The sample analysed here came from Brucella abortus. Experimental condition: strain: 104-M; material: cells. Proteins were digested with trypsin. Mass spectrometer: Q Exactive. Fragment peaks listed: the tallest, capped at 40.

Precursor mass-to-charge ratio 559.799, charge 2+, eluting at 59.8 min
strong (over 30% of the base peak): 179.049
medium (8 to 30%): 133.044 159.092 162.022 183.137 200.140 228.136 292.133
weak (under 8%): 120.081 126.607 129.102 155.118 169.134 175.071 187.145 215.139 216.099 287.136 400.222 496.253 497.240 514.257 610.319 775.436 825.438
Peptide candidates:
#1 NLNTALVTLC[Carbamidomethyl] [0.85]
Modifications: carbamidomethylation on C10
Formula: C47H83N13O16S
Calculated monoisotopic mass: 1117.5801 Da
Intensity explained: 71%
Bonds covered: 4 of 9
Protein match: Hypothetical fatty oxidation complex, beta subunit (BruAb2_0438, Q578S2)
Position in protein: 379-388
Precursor neutral mass: 1117.583 Da
Cleavage: one end was not made by the enzyme
Order not fixed by the main ion series: N1-L2, N3-A5, L6-T8
Identified fragments:
m/z 179.05: y1+
m/z 292.13: y2+
m/z 228.14: b2+
m/z 514.26: b5+
m/z 496.25: b5-H2O+
m/z 497.24: b5-NH3+
m/z 610.32: b6-NH3+
m/z 200.14: a2+
m/z 187.15: int TL-CO
m/z 215.14: int TL
m/z 216.10: int NT
m/z 287.14: int NTA
m/z 400.22: int LNTA
m/z 133.04: immonium C(cam)